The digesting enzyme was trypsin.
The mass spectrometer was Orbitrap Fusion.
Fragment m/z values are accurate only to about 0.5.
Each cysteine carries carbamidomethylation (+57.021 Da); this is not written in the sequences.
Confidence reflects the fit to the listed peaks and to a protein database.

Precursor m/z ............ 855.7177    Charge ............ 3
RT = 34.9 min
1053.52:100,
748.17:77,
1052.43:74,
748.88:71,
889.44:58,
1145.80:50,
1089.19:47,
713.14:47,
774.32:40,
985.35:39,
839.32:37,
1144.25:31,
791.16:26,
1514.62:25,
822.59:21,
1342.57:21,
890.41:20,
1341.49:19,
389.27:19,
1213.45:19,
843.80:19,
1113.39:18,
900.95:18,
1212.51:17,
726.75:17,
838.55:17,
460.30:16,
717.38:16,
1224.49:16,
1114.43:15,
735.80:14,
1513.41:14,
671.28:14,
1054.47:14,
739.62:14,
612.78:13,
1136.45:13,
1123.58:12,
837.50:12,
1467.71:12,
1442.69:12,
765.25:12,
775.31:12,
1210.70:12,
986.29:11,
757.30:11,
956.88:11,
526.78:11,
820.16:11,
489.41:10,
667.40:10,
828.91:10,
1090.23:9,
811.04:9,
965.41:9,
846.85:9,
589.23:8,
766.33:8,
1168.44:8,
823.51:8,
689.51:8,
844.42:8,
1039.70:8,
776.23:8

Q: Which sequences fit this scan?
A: MELDFEGYQVETAYDGQEAIEK
Certainty: 0.99

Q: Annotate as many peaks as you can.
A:
y3 +IEK	389.27
y4 +A	460.30
y5 +E	589.23
y6 +Q	717.38
y7 +G	774.32
y8 +D	889.44
y9 +Y	1052.43
y9^2	526.78
y10 +A	1123.58
y11 +T	1224.49
y11^2	612.78
y13^2 +VE	726.75
y14^2 +Q	791.16
y16^2 +GY	900.95
y17^2 +E	965.41
b6	765.25
b8 +GY	985.35
b9 +Q	1113.39
b10 +V	1212.51
b11 +E	1341.49
b11^2	671.28
b12 +T	1442.69
b14^2 +AY	839.32
b18^2	1053.52
b19^2 +A	1089.19
b20^2 +I	1145.80
b20-H2O^2	1136.45
b13^2 or y7-NH3	757.30
y7 M+1	775.31
y8 M+1	890.41
b8 M+1	986.29
b9 M+1	1114.43

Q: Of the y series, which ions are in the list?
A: y3, y4, y5, y6, y7, y8, y9, y10, y11, y13, y14, y16 and y17.